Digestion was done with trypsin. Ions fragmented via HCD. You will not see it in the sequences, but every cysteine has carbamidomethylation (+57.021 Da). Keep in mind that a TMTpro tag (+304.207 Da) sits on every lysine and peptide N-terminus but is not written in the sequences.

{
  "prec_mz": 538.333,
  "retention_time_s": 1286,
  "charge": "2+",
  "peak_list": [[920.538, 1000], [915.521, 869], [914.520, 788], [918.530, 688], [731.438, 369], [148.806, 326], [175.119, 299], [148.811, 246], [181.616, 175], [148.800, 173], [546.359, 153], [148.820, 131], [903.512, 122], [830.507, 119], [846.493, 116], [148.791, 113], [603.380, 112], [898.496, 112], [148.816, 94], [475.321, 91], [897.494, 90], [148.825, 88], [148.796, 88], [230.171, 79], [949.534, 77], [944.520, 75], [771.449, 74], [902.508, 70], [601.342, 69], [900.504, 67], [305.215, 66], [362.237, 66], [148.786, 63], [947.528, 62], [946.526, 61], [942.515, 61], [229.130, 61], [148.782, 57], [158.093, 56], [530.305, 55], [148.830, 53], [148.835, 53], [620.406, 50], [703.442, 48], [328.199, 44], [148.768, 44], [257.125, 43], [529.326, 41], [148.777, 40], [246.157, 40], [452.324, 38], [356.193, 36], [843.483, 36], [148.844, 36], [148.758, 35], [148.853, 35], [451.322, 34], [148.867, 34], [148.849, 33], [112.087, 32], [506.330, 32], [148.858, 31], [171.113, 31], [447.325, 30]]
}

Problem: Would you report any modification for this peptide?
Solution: None.

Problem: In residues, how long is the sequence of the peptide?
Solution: Residue count: 8.

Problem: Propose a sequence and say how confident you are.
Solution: GIAGQVAR
Confidence in the match: 99%
Close rivals: none close

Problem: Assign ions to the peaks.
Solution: 112.087: imm. R-NH3, 158.093: y1-NH3+, 175.119: y1+, 229.130: y2-NH3+, 246.157: y2+, 305.215: tag ion, 328.199: y3-NH3+, 362.237: b1+, 447.325: a2+, 475.321: b2+, 529.326: precursor-H2O++, 530.305: y5+, 546.359: b3+, 601.342: y6+, 603.380: b4+, 703.442: a5+, 731.438: b5+, 830.507: b6+

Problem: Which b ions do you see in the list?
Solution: b1, b2, b3, b4, b5 and b6.